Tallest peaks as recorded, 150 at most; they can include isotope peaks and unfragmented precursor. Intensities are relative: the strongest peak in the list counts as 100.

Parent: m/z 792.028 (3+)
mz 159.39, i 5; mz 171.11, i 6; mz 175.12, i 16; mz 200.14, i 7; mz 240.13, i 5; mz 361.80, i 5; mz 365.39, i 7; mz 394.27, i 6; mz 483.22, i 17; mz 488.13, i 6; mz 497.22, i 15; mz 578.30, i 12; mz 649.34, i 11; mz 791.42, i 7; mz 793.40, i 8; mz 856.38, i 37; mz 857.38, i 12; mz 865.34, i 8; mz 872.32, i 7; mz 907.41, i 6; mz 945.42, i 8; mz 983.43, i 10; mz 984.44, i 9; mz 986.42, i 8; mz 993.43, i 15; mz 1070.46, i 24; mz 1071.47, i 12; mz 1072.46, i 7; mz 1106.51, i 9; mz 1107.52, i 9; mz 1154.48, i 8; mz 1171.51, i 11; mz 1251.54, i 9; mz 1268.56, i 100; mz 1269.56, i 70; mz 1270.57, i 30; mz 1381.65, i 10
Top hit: KASAGYYDHLPTSGNM[Dioxidation]AGQAFR
Match probability: 40%
Other contenders: something unlisted (60%)
Measured neutral mass: 2373.062 Da
Peak assignments: y1 175.12, y6 649.34, y9 983.43, y10 1070.46, y11 1171.51, y12 1268.56, y13 1381.65, b2 200.14, b6 578.30, b8 856.38, b9 993.43, b9(2+) 497.22, b10 1106.51, y11-17 1154.48, y12-17 1251.54, b8 13C 857.38, y9 13C 984.44, y10 13C 1071.47, b10 13C 1107.52, y12 13C 1269.56, y12 13C2 1270.57

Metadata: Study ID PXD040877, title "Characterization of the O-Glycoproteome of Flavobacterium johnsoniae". The biological material was derived from Flavobacterium johnsoniae UW101. Conditions of this sample: strain: UW101; material: soluble fraction; extract: SDS-PAGE gel bands, trypsin digest. The digesting enzyme was trypsin. Tandem mass spectra were obtained on Orbitrap Fusion Lumos.